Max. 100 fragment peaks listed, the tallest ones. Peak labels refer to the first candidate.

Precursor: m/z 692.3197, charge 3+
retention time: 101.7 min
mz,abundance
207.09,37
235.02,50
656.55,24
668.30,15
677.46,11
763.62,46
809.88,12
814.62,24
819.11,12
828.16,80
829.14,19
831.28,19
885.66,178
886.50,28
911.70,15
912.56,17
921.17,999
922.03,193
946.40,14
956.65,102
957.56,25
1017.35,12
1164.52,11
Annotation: y6 668.30, y8 946.40, y9 1017.35, y10 1164.52, y11 2+ 656.55, y13 2+ 763.62, y14 2+ 828.16, y15 2+ 885.66, y16 2+ 921.17, y17 2+ 956.65, b2 235.02, a2 207.09
Best candidate: YAADEDVFFADYAEAHLK
Match confidence: secure
Competing matches: none close
Elemental formula: C96H131N21O31 | Matched intensity: 81% | Protein: L-ascorbate peroxidase, cytosolic (APX1, P48534) | Position in protein: 224-241 | Precursor neutral mass: 2073.937 Da | Order taken from the database: D6-V7, D11-Y12, A13-K18

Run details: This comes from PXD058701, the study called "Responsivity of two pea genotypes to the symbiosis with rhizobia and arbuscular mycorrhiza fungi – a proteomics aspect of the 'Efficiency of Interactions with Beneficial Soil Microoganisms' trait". Organism: Lathyrus oleraceus. Protein cleavage by trypsin. Peptides were fragmented with CID and the spectra were recorded on LTQ Orbitrap. The fragment scans are low resolution (about ±0.5 m/z).